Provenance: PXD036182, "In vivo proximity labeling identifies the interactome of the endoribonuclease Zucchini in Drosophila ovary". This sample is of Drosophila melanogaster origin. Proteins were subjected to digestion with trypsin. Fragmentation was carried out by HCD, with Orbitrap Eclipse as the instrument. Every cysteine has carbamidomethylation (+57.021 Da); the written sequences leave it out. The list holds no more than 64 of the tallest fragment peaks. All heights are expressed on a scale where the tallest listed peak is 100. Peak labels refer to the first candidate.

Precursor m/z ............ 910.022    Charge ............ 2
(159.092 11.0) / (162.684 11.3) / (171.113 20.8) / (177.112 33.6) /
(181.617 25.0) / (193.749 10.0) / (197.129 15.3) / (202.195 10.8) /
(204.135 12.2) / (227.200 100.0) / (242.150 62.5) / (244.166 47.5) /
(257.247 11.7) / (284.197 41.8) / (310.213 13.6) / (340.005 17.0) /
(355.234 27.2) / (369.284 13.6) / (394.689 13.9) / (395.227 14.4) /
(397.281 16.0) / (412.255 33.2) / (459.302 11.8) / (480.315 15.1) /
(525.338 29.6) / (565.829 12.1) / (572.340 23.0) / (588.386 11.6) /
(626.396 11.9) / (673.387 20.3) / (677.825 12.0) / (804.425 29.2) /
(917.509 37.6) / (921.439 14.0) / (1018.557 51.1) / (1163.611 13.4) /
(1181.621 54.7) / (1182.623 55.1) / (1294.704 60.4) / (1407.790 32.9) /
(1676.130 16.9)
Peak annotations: {"244.166": "y2 +PK", "572.340": "y5 +TNL", "673.387": "y6 +T", "804.425": "y7 +M", "917.509": "y8 +L", "1018.557": "y9 +T", "1181.621": "y10 +Y", "1294.704": "y11 +L", "1407.790": "y12 +L", "171.113": "b2 +GI", "284.197": "b3 +L", "412.255": "b4 +Q", "525.338": "b5 +L", "1163.611": "y10-18", "395.227": "b4-17", "242.150": "LQ internal", "355.234": "ILQ internal", "1182.623": "y10+i"}
Plausible peptides:
  GILQLLYTLMTTNLPK 0.99
Mods: none | Matched intensity: 61% | Backbone bonds with an ion: 11 of 15 | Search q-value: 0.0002 | Source protein: Nuclear pore complex protein Nup205 (Nup205, Q8IQV9) | Position in protein: 715-730 | Residues whose order the peaks leave open: G1-I2, T12-L14, P15-K16